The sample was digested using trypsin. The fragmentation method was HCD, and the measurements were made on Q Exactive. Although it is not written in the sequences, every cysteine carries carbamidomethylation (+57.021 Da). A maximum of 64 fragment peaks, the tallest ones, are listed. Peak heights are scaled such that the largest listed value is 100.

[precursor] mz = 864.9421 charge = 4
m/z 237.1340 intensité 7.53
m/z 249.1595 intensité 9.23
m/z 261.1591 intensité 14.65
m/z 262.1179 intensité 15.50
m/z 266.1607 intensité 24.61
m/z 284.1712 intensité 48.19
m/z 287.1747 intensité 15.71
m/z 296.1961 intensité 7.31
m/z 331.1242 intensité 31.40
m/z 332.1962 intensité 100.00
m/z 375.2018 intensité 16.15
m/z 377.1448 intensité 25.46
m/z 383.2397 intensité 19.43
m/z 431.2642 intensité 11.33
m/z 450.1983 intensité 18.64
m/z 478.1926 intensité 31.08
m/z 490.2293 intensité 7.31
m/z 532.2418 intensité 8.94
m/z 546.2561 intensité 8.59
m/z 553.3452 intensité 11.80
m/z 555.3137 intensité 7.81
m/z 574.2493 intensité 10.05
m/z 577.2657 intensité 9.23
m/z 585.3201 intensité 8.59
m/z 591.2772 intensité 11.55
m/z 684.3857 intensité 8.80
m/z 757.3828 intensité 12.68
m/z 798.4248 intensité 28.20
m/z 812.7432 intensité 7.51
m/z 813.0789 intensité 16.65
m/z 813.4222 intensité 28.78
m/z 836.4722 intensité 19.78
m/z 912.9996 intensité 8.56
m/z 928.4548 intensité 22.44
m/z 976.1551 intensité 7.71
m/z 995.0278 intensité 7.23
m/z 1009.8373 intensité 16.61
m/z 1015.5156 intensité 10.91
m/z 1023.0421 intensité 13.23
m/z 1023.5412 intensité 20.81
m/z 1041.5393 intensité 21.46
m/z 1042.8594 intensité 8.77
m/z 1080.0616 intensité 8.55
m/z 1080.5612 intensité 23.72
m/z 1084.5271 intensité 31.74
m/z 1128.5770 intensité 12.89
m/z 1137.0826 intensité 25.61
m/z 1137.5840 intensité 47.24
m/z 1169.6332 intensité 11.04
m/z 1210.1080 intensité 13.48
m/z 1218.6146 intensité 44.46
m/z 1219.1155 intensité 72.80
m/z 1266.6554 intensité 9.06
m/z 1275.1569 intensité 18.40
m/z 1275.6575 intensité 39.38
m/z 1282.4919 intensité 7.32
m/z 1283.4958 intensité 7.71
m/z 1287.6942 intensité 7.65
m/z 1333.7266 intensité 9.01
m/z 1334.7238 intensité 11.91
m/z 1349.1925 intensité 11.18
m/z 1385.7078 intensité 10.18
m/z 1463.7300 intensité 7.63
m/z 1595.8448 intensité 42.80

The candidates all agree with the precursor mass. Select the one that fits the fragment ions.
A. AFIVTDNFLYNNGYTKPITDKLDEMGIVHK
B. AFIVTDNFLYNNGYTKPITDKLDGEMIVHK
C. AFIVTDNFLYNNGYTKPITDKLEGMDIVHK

AFIVTDNFLYNNGYTKPITDKLDEMGIVHK, candidate A. Counting the matched b and y ions gives 21 for A, 19 for B and 18 for C.

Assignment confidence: firm, 99%
Fragment ions: 332.1962 -> b3, 1219.1155 -> y21^2 M+1, 284.1712 -> y2, 1137.5840 -> y20^2 M+1, 1218.6146 -> y21^2, 1595.8448 -> y14, 1275.6575 -> y22^2 M+1, 331.1242 -> internal TDN, 478.1926 -> internal TDNF, 813.4222 -> y7, 798.4248 -> y14^2, 1137.0826 -> y20^2, 377.1448 -> internal DNF, 266.1607 -> y2-18, 928.4548 -> y8, 1041.5393 -> y9, 1023.5412 -> y18^2 M+1, 383.2397 -> y3, 1275.1569 -> y22^2, 813.0789 -> y21^3 M+1, 375.2018 -> internal NFL, 262.1179 -> internal NF, 261.1591 -> internal FI, 1210.1080 -> y21-17^2, 1023.0421 -> y18^2, 1128.5770 -> y20-17^2, 553.3452 -> y5, 431.2642 -> b4, 1169.6332 -> y10, 1385.7078 -> y12, 1266.6554 -> y11-18, 684.3857 -> y6, 585.3201 -> y10^2, 912.9996 -> y16^2, 1080.0616 -> y19^2, 555.3137 -> internal PITDK, 237.1340 -> internal VH, 812.7432 -> y21^3, 490.2293 -> internal DNFL